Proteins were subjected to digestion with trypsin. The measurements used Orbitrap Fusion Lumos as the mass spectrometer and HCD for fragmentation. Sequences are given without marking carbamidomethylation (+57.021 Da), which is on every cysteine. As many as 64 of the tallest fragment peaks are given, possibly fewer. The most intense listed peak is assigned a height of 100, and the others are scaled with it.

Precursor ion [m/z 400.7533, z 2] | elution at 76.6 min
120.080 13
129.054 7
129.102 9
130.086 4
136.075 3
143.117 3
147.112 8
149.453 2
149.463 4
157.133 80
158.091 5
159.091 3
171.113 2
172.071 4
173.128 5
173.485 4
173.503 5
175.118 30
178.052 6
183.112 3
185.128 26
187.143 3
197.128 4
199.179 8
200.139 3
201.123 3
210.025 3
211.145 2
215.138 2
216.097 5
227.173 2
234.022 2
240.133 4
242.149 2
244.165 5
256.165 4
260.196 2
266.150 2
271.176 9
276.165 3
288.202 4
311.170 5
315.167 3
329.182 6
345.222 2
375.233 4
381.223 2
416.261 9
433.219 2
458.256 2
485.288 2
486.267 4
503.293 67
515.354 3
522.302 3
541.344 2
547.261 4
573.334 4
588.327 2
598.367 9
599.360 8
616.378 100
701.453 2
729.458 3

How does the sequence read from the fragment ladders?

The precursor is at m/z 400.7533, its charge is 2+, and its neutral mass is 799.492 Da.

y series | from C-terminus | start H2O + H+ (19.018):
y1 175.118: +156.100 = R
y2 288.202: +113.084 = L/I
y3 416.261: +128.059 = Q
y4 503.293: +87.032 = S
y5 616.378: +113.085 = L/I
y6 729.458: +113.080 = L/I
Intact peptide (MH+) less the final y ion: 71.04 = A

Spectrum assigned to ALLSQLR (calc. 799.492 Da). Note that the steps do not separate L from I.

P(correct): 0.99
Peak identities: 616.378: y5, 157.133: a2, 503.293: y4, 175.118: y1, 185.128: b2, 271.176: y2-NH3, 416.261: y3, 598.367: y5-H2O, 199.179: internal LL-CO, 329.182: internal LSQ, 311.170: internal LSQ-H2O, 173.128: internal LS-CO, 216.097: internal SQ, 158.091: y1-NH3, 288.202: y2, 486.267: y4-NH3, 201.123: internal LS, 183.112: internal LS-H2O, 729.458: y6, 227.173: internal LL, 242.149: internal QL